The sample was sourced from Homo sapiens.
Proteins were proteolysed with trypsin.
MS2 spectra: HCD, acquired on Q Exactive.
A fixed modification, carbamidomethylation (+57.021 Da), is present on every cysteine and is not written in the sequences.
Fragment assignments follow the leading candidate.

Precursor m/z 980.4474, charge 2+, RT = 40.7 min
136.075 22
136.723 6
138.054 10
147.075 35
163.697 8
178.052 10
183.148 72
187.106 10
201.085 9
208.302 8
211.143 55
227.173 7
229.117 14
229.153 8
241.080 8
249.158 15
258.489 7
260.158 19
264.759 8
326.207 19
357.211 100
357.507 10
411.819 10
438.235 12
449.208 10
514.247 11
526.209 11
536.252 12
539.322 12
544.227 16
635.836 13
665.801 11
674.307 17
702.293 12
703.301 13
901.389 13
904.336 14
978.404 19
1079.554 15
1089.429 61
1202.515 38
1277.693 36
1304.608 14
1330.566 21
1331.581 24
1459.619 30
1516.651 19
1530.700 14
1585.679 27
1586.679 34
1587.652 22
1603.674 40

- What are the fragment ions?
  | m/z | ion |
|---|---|
| 147.075 | y1 |
| 260.158 | y2 |
| 357.211 | y3 |
| 702.293 | b6 |
| 904.336 | b8 |
| 1089.429 | b10 |
| 1202.515 | b11 |
| 1330.566 | b12 |
| 665.801 | b12 2+ |
| 1459.619 | b13 |
| 1516.651 | b14 |
| 1603.674 | b15 |
| 1585.679 | b15-H2O |
| 249.158 | a2 |
| 674.307 | a6 |
| 183.148 | PI-CO internal |
| 211.143 | PI internal |
| 136.075 | Imm-Y |
| 1331.581 | b12 M+1 |
| 1586.679 | b15-H2O M+1 |

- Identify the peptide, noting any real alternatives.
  {"YLCGAHSDGQLQEGSPIQ": "99%"}

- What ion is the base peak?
  m/z 357.211 corresponds to y3, i.e. the last 3 residues (PIQ), charge 1+.

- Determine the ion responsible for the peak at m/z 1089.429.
  The ion at m/z 1089.429 is b10, corresponding to the first 10 residues (YLCGAHSDGQ), charge 1+.

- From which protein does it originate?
  Polymeric immunoglobulin receptor (PIGR, P01833), residues 323 to 340.

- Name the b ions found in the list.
  b6, b8, b10, b11, b12, b13, b14 and b15.